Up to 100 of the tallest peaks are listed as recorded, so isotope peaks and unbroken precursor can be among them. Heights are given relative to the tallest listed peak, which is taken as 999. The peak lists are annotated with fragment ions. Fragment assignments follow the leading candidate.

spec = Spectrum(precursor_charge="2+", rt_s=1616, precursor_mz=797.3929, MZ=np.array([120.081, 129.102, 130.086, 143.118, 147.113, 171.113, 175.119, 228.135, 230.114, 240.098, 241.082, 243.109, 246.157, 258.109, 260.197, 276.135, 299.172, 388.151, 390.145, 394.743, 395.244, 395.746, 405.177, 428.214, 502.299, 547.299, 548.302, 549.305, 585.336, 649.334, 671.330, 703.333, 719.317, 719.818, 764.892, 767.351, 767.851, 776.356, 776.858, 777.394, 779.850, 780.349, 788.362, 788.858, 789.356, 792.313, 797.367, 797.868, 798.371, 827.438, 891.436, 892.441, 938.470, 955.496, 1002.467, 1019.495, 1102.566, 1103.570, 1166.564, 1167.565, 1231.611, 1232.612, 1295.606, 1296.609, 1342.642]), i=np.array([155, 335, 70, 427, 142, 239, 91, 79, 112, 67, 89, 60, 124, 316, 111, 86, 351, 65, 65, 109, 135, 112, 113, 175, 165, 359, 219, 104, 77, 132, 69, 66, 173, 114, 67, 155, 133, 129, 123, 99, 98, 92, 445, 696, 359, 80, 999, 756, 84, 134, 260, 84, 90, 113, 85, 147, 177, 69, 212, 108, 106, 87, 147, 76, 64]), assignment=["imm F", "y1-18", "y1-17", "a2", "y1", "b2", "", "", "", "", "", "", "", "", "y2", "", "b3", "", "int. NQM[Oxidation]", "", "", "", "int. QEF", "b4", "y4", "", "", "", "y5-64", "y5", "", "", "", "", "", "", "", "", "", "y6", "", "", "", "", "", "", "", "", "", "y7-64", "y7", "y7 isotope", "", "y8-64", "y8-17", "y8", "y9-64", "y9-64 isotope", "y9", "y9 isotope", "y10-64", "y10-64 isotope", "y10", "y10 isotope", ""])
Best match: AVQEFQNQM[Oxidation]NQLK
Confidence: 0.99
Could also be: none found
Chemical formula: C67H108N20O23S
Calculated mass: 1592.7617 Da
Matched intensity: 39%
Bonds covered: 10 of 12
Source protein: Torsin-1A-interacting protein 1 (TOR1AIP1, Q5JTV8)
Location: 364-376
Neutral mass: 1592.771 Da
Stretches of unproven order: A1-V2, N10-Q11

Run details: In terms of species, the sample is from Homo sapiens. Sample details: clinical group: histologically normal; time: adult; material: natural killer cells; extract: basic reversed-phase peptide fractionation; method: basic reversed-phase fractionation, LTQ Orbitrap Elite; fraction: 05. Fragmented using HCD.